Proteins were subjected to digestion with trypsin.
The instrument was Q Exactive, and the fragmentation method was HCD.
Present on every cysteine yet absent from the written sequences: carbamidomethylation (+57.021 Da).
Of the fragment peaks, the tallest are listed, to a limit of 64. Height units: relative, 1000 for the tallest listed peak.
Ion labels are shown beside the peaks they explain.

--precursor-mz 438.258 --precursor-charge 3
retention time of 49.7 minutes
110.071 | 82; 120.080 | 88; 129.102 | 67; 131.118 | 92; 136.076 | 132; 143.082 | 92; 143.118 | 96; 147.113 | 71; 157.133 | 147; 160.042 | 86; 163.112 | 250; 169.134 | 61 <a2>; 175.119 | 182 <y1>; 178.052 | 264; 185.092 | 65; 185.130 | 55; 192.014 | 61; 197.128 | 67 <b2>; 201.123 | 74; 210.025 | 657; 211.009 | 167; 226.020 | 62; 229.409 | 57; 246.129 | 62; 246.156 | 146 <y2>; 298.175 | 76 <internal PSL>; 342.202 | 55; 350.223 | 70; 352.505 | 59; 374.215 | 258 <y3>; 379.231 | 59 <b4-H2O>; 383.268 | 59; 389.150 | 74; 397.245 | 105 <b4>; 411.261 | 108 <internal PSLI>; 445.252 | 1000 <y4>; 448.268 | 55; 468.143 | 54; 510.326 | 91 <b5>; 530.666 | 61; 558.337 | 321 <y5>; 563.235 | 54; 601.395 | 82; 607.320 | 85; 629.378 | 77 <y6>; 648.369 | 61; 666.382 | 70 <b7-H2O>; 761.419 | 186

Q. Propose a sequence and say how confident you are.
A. VPSLISSAIAQAR
Probability: 0.99